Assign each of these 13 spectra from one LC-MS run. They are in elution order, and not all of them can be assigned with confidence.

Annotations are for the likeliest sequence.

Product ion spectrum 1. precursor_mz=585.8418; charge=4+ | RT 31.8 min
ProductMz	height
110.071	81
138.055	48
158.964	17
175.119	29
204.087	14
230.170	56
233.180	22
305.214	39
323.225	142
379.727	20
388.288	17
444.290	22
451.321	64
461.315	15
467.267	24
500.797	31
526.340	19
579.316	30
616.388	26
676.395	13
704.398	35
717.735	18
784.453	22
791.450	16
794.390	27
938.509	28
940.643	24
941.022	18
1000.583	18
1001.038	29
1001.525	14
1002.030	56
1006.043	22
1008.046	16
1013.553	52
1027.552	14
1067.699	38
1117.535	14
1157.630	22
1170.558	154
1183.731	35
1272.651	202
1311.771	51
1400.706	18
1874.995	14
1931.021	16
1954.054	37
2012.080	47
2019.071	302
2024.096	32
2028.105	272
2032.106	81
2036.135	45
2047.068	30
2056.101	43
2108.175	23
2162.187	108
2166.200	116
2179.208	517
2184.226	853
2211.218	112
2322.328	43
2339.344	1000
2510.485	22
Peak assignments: tag ion (305.21), b_4 2+ (379.73), y_1 (451.32), b_1 (461.32), y_4-NH3 2+ (526.34), b_8 2+ (579.32), y_3 (940.64), b_8 (1157.63), y_5 (1183.73), b_9 (1272.65), b_10 (1400.71)
Proposed peptide: [TMTpro]-RPAENGVEDQGK[TMTpro]K[TMTpro]
Certainty: high
Mods: a TMTpro tag on the N-terminus, a TMTpro tag on K12 and a TMTpro tag on K13; Formula: C82[13C]21H173N23[15N]6O31; Monoisotopic mass: 2339.3379 Da; Explained intensity: 9%; Bond coverage: 6 of 12; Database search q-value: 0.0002

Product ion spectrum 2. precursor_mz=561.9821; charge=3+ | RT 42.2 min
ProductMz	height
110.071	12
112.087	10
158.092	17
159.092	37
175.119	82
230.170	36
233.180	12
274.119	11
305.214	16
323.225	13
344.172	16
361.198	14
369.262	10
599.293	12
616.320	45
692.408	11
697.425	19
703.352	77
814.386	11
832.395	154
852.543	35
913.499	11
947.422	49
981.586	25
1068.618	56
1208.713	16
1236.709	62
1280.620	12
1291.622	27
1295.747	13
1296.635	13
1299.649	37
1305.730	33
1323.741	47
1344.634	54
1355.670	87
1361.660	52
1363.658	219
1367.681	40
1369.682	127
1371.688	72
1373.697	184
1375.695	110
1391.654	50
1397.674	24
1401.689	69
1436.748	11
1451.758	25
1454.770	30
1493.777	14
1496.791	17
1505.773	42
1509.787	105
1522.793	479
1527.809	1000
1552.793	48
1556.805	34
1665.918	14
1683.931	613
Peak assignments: immonium R-NH3 (112.09), y_1-NH3 (158.09), immonium W (159.09), y_1 (175.12), tag ion (305.21), y_2-NH3 (344.17), y_2 (361.20), b_1 2+ (369.26), y_5-NH3 (599.29), y_5 (616.32), y_6 (703.35), y_7-H2O (814.39), y_7 (832.40), b_2 (852.54), y_8 (947.42), b_3 (981.59), b_4 (1068.62), a_6 (1208.71), b_6 (1236.71), a_7 (1295.75), b_7-H2O (1305.73), b_7 (1323.74), parent (1683.93)
Proposed peptide: [TMTpro]-K[TMTpro]DESPASWR
Certainty: very high
Mods: a TMTpro tag on the N-terminus and a TMTpro tag on K1; Formula: C62[13C]14H120N16[15N]4O22; Monoisotopic mass: 1682.9237 Da; Explained intensity: 32%; Bond coverage: 7 of 8; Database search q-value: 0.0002; Species: Rattus norvegicus

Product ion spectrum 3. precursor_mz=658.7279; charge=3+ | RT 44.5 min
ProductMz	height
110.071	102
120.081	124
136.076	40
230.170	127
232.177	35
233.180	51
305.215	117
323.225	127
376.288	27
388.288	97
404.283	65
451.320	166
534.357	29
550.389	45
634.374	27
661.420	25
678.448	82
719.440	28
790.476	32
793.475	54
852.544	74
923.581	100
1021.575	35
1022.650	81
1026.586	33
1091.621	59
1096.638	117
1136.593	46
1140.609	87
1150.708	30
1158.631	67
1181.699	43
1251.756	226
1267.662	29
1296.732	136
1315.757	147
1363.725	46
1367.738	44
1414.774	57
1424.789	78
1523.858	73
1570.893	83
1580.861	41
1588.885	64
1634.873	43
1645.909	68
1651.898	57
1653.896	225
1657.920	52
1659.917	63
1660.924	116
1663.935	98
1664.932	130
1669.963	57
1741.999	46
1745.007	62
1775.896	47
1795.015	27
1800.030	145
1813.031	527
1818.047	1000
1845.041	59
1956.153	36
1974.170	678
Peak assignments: tag ion (305.22), a_1 (376.29), b_1 (404.28), y_1 (451.32), y_2 (550.39), b_3 (634.37), y_3-NH3 (661.42), y_3 (678.45), y_4 (793.48), b_5 (1181.70), b_6 (1296.73), b_7 (1424.79), b_8 (1523.86), y_8 (1570.89), parent (1974.17)
Proposed peptide: [TMTpro]-VTEK[TMTpro]DDQVK[TMTpro]
Certainty: high
Mods: a TMTpro tag on the N-terminus, a TMTpro tag on K4 and a TMTpro tag on K9; Formula: C68[13C]21H151N15[15N]6O27; Monoisotopic mass: 1973.1615 Da; Explained intensity: 25%; Bond coverage: 6 of 8; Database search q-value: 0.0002

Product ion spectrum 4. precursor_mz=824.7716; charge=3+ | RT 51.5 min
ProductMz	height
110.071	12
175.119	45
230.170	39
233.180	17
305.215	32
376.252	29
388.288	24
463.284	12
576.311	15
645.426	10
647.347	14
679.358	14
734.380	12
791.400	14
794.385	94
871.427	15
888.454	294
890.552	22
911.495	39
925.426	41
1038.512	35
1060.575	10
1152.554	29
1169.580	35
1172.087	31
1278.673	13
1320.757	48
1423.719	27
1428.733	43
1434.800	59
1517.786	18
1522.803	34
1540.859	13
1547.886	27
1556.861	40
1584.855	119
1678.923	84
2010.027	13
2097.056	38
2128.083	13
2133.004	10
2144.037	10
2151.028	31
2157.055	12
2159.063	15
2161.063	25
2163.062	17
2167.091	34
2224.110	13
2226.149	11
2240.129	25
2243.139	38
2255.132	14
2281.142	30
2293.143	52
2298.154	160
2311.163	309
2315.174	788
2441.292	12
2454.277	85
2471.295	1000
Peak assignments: y_1 (175.12), tag ion (305.22), b_1 (376.25), b_2 (463.28), y_6 (576.31), y_7 (647.35), b_4 (679.36), y_8 (734.38), y_9 (791.40), b_5 (794.39), y_10-NH3 (871.43), y_10 (888.45), b_6 (925.43), b_7 (1038.51), b_8 (1152.55), y_11 (1320.76), y_12 (1434.80), y_13 (1547.89), a_9 (1556.86), b_9 (1584.86), y_14 (1678.92), y_17 (2010.03), y_18 (2097.06), b_16 (2128.08)
Proposed peptide: [TMTpro]-ASSEDMLNK[TMTpro]PGSASSGVAR
Certainty: very high
Mods: a TMTpro tag on the N-terminus and a TMTpro tag on K9; Formula: C90[13C]14H176N26[15N]4O36S; Monoisotopic mass: 2471.2935 Da; Explained intensity: 27%; Bond coverage: 14 of 18; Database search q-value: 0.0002; Species: Rattus norvegicus

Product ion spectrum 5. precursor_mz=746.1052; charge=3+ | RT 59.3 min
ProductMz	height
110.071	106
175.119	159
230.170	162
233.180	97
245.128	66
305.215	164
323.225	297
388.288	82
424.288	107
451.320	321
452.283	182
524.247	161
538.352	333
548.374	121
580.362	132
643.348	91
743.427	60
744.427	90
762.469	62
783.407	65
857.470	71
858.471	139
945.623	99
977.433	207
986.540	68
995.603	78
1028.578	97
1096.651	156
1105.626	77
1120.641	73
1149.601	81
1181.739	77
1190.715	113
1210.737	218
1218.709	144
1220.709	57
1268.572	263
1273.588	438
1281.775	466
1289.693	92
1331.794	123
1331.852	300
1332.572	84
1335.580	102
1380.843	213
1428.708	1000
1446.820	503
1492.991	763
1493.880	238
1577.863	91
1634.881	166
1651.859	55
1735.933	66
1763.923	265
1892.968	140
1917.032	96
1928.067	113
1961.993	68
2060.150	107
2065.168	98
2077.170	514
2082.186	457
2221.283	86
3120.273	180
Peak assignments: tag ion (305.22), y_1 (451.32), y_2 (580.36), y_3 (743.43), y_4 (857.47), b_3 (995.60), b_4 (1096.65), b_8 (1493.88)
Proposed peptide: [TMTpro]-EK[TMTpro]ETLAVNYEK[TMTpro]
Certainty: high
Mods: a TMTpro tag on the N-terminus, a TMTpro tag on K2 and a TMTpro tag on K11; Formula: C82[13C]21H169N17[15N]6O30; Monoisotopic mass: 2235.2932 Da; Explained intensity: 10%; Bond coverage: 6 of 10; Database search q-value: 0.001; Species: Rattus norvegicus

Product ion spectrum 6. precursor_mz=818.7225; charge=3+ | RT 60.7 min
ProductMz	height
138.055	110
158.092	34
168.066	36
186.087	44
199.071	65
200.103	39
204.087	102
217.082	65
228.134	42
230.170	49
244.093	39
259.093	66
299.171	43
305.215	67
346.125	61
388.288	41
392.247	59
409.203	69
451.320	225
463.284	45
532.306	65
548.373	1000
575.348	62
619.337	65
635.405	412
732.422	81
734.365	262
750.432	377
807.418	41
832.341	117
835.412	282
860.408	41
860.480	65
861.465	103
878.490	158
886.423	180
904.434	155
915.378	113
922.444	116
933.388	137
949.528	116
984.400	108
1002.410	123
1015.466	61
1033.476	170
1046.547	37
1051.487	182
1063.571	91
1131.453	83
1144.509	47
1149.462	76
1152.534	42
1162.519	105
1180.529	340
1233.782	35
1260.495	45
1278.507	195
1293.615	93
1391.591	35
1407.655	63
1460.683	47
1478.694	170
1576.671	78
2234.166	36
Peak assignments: int NA-CO (158.09), int NA (186.09), int DT-H2O (199.07), int AQ (200.10), int DT (217.08), int LN (228.13), int QD (244.09), int EE (259.09), int LNA (299.17), tag ion (305.22), int SEE (346.13), b_1 (392.25), y_1 (451.32), b_2 (463.28), b_3-H3PO4 (532.31), y_2 (548.37), b_4-H3PO4 (619.34), y_3 (635.41), y_4-H2O (732.42), b_5-H3PO4 (734.37), y_4 (750.43), b_5 (832.34), b_6-H3PO4 (835.41), y_5-H2O (860.48), y_5-NH3 (861.47), y_5 (878.49), y_14-NH3 2+ (904.43), b_6-H2O (915.38), b_7-H3PO4 (922.44), b_6 (933.39), y_6 (949.53), b_7-H2O (1002.41), y_7-NH3 (1046.55), b_8-H3PO4 (1051.49), y_7 (1063.57), b_8-H2O (1131.45), b_8 (1149.46), b_9-H3PO4 (1180.53), b_9-H2O (1260.50), b_9 (1278.51), b_10-H3PO4 (1293.62), b_10 (1391.59), b_11-H3PO4 (1407.66), b_12-H3PO4 (1478.69), b_12 (1576.67)
Proposed peptide: [TMTpro]-SAS[Phospho]SDTSEELNAQDSPK[TMTpro]
Certainty: moderate
Other candidates: [TMTpro]-SASS[Phospho]DTSEELNAQDSPK[TMTpro] - very low
Species: Rattus norvegicus

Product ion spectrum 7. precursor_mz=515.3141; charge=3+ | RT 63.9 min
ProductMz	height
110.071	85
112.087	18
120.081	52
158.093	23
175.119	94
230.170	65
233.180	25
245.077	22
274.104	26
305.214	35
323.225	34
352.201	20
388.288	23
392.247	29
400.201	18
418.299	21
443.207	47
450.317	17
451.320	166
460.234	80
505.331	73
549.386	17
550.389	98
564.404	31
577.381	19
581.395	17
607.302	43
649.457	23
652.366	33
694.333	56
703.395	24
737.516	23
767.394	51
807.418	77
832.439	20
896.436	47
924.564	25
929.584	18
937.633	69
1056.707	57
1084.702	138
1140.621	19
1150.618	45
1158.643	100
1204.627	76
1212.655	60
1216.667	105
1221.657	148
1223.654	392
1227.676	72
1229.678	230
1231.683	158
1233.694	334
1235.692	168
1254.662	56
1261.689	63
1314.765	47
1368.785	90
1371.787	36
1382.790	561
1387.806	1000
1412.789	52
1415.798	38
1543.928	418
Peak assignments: immonium R-NH3 (112.09), immonium F (120.08), y_1-NH3 (158.09), y_1 (175.12), tag ion (305.21), y_4-NH3 (443.21), y_4 (460.23), y_5 (607.30), y_6 (694.33), b_1 (737.52), y_7 (807.42), b_3 (937.63), a_4 (1056.71), b_4 (1084.70), parent (1543.93)
Proposed peptide: [TMTpro]-K[TMTpro]LSFPMGR
Certainty: high
Mods: a TMTpro tag on the N-terminus and a TMTpro tag on K1; Formula: C58[13C]14H120N14[15N]4O16S; Monoisotopic mass: 1542.9201 Da; Explained intensity: 20%; Bond coverage: 5 of 7; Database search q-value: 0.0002

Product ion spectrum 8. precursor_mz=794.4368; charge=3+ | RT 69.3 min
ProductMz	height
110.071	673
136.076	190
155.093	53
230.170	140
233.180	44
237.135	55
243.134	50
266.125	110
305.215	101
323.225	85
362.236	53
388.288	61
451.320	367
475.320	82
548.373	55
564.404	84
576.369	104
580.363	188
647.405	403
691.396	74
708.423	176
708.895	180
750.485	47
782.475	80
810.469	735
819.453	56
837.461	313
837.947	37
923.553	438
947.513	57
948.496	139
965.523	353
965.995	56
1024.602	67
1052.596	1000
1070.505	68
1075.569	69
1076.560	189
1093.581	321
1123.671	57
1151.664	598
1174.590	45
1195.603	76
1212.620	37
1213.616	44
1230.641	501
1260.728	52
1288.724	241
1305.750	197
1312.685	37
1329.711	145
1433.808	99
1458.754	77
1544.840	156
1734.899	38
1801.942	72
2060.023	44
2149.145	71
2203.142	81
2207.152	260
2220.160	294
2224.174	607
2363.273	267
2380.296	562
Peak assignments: immonium H (110.07), immonium Y (136.08), int VH (237.14), int LE (243.13), int HQ (266.13), tag ion (305.22), b_1 (362.24), y_1 (451.32), b_2 (475.32), a_3 (548.37), b_3 (576.37), y_2 (580.36), b_4 (647.41), y_3-NH3 (691.40), y_3 (708.42), b_10 2+ (708.90), a_5 (782.48), b_5 (810.47), y_4-H2O (819.45), y_4 (837.46), b_6 (923.55), y_5-H2O (947.51), y_5-NH3 (948.50), y_5 (965.52), b_14 2+ (966.00), a_7 (1024.60), b_7 (1052.60), y_6-H2O (1075.57), y_6-NH3 (1076.56), y_6 (1093.58), a_8 (1123.67), b_8 (1151.66), y_7-H2O (1212.62), y_7-NH3 (1213.62), y_7 (1230.64), a_9 (1260.73), b_9 (1288.72), y_8-NH3 (1312.69), y_8 (1329.71), y_9 (1458.75), b_11 (1544.84), y_11 (1734.90), b_13 (1801.94)
Proposed peptide: [TMTpro]-GLTAYLEVHQQEQEK[TMTpro]
Certainty: very high
Mods: a TMTpro tag on the N-terminus and a TMTpro tag on K15; Formula: C93[13C]14H171N23[15N]4O33; Monoisotopic mass: 2380.2884 Da; Explained intensity: 73%; Bond coverage: 14 of 14; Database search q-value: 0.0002; Species: Rattus norvegicus

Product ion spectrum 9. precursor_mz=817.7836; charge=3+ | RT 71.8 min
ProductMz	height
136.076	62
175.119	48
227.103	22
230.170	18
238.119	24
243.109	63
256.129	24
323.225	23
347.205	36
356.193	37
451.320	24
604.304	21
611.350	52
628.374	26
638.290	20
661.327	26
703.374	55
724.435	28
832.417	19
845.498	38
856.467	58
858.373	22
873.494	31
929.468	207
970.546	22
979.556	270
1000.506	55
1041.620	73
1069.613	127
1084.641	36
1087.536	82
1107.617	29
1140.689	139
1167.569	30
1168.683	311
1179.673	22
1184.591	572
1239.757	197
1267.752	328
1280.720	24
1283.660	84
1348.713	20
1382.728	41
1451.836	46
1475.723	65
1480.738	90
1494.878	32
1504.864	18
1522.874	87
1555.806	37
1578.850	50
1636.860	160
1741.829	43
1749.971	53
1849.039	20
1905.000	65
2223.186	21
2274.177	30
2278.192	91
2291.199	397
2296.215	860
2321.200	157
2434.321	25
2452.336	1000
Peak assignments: y_1 (175.12), int PSA-H2O (238.12), int PSA (256.13), y_3 (347.21), y_5 (604.30), b_3-NH3 (628.37), y_6 (703.37), y_7 (832.42), a_5 (845.50), b_5-NH3 (856.47), b_5 (873.49), y_8 (929.47), b_6 (970.55), y_9 (1000.51), a_7 (1041.62), b_7 (1069.61), y_10 (1087.54), a_8 (1140.69), y_11-NH3 (1167.57), b_8 (1168.68), y_11 (1184.59), a_9 (1239.76), b_9 (1267.75), y_12 (1283.66), y_13 (1382.73), b_11 (1451.84), a_12 (1494.88), b_12-H2O (1504.86), b_12 (1522.87), y_15 (1578.85)
Proposed peptide: [TMTpro]-SRPPMPVVVPSAPEVQEATR
Certainty: very high
Mods: a TMTpro tag on the N-terminus; Formula: C101[13C]7H180N28[15N]2O32S; Monoisotopic mass: 2450.3276 Da; Explained intensity: 42%; Bond coverage: 13 of 19; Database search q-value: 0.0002; Species: Rattus norvegicus

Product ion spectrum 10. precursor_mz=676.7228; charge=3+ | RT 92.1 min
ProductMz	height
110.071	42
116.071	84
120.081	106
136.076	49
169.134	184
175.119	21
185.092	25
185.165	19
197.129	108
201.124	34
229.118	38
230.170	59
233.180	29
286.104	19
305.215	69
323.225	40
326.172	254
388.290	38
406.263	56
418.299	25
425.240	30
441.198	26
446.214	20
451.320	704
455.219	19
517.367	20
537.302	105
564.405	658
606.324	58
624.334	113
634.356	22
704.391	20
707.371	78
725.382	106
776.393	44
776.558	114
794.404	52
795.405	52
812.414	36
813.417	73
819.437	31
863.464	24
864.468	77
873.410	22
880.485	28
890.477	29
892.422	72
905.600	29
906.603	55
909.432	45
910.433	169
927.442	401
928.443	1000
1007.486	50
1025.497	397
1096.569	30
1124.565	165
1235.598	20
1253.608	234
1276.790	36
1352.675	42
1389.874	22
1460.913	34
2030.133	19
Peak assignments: tag ion (305.22), int PVE (326.17), b_1 (406.26), int PVEV (425.24), int DPVE (441.20), y_1 (451.32), b_2 (537.30), y_2 (564.41), b_3-H2O (606.32), b_3 (624.33), b_4-H2O (707.37), b_4 (725.38), y_4 (776.56), b_5-H2O (794.40), b_5-H2O isotope (795.41), b_5 (812.41), y_5 (905.60), b_6-H2O (909.43), b_6 (927.44)
Proposed peptide: [TMTpro]-TMSTSDPVEVLIK[TMTpro]
Certainty: very high
Mods: a TMTpro tag on the N-terminus and a TMTpro tag on K13; Formula: C77[13C]14H156N16[15N]4O28S; Monoisotopic mass: 2027.1470 Da; Explained intensity: 45%; Bond coverage: 10 of 12; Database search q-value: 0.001; Species: Rattus norvegicus

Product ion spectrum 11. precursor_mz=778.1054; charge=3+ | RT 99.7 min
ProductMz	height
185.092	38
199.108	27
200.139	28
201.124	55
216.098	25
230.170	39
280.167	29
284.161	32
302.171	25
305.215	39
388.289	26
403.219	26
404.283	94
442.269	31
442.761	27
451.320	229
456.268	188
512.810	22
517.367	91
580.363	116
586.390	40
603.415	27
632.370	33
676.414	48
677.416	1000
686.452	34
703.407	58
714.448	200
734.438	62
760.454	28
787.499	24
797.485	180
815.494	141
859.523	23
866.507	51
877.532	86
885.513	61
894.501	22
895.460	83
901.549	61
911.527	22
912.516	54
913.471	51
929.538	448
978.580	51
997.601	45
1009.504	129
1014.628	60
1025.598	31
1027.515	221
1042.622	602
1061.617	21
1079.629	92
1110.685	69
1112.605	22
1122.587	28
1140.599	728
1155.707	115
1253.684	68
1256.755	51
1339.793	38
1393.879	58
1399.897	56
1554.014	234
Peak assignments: int TP (199.11), int TV (201.12), int TN (216.10), int TTV-H2O (284.16), int TTV (302.17), tag ion (305.22), int TTVT (403.22), b_1 (404.28), int TNLI (442.27), y_1 (451.32), b_2 (517.37), y_2 (580.36), b_3-H3PO4 (586.39), y_3 (677.42), b_4-H3PO4 (714.45), y_4-H2O (760.45), b_5-H3PO4 (815.49), y_5-H2O (859.52), y_5 (877.53), b_5-H2O (895.46), b_5 (913.47), b_6-H3PO4 (929.54), y_6 (978.58), b_6-H2O (1009.50), b_6 (1027.52), b_7-H3PO4 (1042.62), y_7-H2O (1061.62), y_7 (1079.63), a_7 (1112.61), b_7-H2O (1122.59), b_7 (1140.60), b_8-H3PO4 (1155.71), b_8 (1253.68), b_9-H3PO4 (1256.76)
Proposed peptide: [TMTpro]-VIS[Phospho]QTNLITTVTPEK[TMTpro]
Certainty: very high
Mods: a TMTpro tag on the N-terminus, phosphorylation on S3 and a TMTpro tag on K15; Formula: C88[13C]14H177N20[15N]4O34P; Monoisotopic mass: 2331.2948 Da; Explained intensity: 74%; Bond coverage: 11 of 14; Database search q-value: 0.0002

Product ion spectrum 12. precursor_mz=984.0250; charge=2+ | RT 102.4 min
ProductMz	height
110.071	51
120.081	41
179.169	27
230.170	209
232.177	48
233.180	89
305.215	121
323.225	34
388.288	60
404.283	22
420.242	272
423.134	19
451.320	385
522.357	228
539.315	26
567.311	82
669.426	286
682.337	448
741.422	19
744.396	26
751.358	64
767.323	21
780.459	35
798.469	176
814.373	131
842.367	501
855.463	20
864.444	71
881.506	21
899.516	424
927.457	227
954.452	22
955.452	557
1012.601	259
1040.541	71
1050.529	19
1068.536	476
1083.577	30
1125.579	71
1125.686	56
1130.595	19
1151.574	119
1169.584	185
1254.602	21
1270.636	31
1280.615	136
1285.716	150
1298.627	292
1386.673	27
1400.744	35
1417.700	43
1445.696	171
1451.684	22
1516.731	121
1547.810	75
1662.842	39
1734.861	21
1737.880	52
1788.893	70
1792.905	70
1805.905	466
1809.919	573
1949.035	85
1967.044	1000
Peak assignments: immonium F (120.08), tag ion (305.22), b_1 (420.24), int FDC[Carbamidomethyl] (423.13), y_1 (451.32), y_2 (522.36), a_2 (539.32), b_2 (567.31), y_3 (669.43), b_3 (682.34), y_4-H2O (780.46), y_4 (798.47), a_4 (814.37), b_4 (842.37), y_5-H2O (881.51), y_5 (899.52), a_5 (927.46), b_5 (955.45), y_6 (1012.60), a_6 (1040.54), b_6-H2O (1050.53), b_6 (1068.54), y_7 (1125.69), b_7-H2O (1151.57), b_7 (1169.58), a_8 (1270.64), b_8-H2O (1280.62), y_8 (1285.72), b_8 (1298.63), y_9 (1400.74), a_9 (1417.70), b_9 (1445.70), b_10 (1516.73), y_10 (1547.81), parent (1967.04)
Proposed peptide: [TMTpro]-DFDC[Carbamidomethyl]IITEFAK[TMTpro]
Certainty: very high
Mods: a TMTpro tag on the N-terminus, carbamidomethylation on C4 and a TMTpro tag on K11; Formula: C77[13C]14H141N15[15N]4O26S; Monoisotopic mass: 1966.0367 Da; Explained intensity: 75%; Bond coverage: 10 of 10; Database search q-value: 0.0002; Species: Rattus norvegicus

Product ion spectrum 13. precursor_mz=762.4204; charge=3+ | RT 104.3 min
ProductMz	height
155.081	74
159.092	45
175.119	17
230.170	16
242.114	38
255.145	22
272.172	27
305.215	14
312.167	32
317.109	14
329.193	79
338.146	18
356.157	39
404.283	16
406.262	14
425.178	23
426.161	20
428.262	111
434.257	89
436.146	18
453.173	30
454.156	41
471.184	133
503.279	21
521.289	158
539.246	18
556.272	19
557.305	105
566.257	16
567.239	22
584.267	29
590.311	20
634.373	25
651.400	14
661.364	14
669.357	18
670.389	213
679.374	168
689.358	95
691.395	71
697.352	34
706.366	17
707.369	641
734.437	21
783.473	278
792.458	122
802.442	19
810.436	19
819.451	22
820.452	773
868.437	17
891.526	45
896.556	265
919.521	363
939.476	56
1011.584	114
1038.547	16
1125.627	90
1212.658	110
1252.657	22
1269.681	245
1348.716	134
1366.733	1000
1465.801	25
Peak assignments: int PG (155.08), immonium W (159.09), y_1 (175.12), int PGS (242.11), y_2-NH3 (255.15), y_2 (272.17), tag ion (305.22), y_3-NH3 (312.17), int SND (317.11), y_3 (329.19), int PGSN (356.16), a_1 (406.26), y_4 (428.26), b_1 (434.26), int PGSND (471.18), b_2-H2O (503.28), b_2 (521.29), y_5 (557.31), int PGSNDL (584.27), y_6 (670.39), a_3 (679.37), b_3-H2O (689.36), b_3 (707.37), y_7 (783.47), a_4 (792.46), b_4-H2O (802.44), b_4 (820.45), a_5 (891.53), y_8 (896.56), b_5 (919.52), y_9 (1011.58), y_10 (1125.63), y_11 (1212.66), y_12-NH3 (1252.66), y_12 (1269.68), y_13-H2O (1348.72), y_13 (1366.73), y_14 (1465.80)
Proposed peptide: [TMTpro]-ESWLVPGSNDLLLEVGPR
Certainty: very high
Mods: a TMTpro tag on the N-terminus; Formula: C97[13C]7H166N24[15N]2O31; Monoisotopic mass: 2284.2388 Da; Explained intensity: 90%; Bond coverage: 17 of 17; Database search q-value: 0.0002; Species: Rattus norvegicus

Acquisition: The sample analysed here came from Rattus norvegicus. Experimental condition: material: hippocampus; time: young adult (8 weeks old at start); tmt mix: ethanol gavage and water gavage rats; fraction: 2. Cleaved with trypsin. The experiment used Q Exactive HF as its mass spectrometer.